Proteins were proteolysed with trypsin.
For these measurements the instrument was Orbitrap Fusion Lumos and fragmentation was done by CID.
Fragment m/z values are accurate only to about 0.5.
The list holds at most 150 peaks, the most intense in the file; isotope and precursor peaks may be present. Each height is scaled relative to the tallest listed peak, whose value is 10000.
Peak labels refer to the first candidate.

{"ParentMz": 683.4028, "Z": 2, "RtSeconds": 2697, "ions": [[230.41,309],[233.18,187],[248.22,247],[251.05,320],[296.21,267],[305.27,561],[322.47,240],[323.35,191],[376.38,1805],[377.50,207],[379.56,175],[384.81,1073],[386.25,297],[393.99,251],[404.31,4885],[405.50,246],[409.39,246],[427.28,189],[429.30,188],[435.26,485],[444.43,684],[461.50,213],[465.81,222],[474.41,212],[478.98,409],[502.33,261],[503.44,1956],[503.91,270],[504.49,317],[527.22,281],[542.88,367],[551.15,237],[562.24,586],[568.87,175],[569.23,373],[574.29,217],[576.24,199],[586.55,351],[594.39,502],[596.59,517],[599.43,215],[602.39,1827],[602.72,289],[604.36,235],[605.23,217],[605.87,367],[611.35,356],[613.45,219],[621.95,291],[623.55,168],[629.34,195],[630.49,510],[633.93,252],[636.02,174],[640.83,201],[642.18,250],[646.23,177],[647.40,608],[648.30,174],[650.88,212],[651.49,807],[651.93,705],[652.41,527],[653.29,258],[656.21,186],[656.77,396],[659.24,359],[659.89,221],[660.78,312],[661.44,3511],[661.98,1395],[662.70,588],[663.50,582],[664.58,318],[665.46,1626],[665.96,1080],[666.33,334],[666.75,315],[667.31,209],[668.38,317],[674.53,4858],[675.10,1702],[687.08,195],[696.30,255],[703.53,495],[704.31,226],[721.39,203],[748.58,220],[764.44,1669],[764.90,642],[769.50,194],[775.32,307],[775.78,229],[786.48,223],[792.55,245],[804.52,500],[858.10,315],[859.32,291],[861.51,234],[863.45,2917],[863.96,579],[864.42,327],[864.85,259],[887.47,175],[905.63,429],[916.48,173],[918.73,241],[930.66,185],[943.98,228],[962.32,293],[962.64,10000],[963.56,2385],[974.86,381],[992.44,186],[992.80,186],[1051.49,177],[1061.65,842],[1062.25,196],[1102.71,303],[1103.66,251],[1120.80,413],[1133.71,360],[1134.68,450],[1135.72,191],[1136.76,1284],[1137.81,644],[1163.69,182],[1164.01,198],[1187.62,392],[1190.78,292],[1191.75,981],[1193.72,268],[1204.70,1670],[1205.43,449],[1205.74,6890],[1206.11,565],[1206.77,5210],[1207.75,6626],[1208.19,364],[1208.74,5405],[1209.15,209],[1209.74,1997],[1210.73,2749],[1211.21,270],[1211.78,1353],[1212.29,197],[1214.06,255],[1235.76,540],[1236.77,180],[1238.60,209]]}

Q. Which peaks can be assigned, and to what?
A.
562.24 y(5)
764.44 y(7)
863.45 y(8)
962.64 y(9)
404.31 b(1)
503.44 b(2)
602.39 b(3)
703.53 b(4)
804.52 b(5)
905.63 b(6)
1120.80 b(8)
1191.75 b(9)
1102.71 b(8)-H2O
376.38 a(1)
674.53 p-H2O²⁺
405.50 b(1) iso1
963.56 y(9) iso1

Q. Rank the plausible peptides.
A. (tmtpro)-VVVTTTSQAR
Assignment confidence: 0.99

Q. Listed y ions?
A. y5, y7, y8 and y9.

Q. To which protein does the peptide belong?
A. 3'-5' exoribonuclease HELZ2 (HELZ2, Q9BYK8), residues 890 to 899.

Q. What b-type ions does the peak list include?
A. b1, b2, b3, b4, b5, b6, b8 and b9.

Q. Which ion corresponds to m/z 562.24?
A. The signal at m/z 562.24 corresponds to y(5), namely the last 5 residues (TSQAR), charge 1+.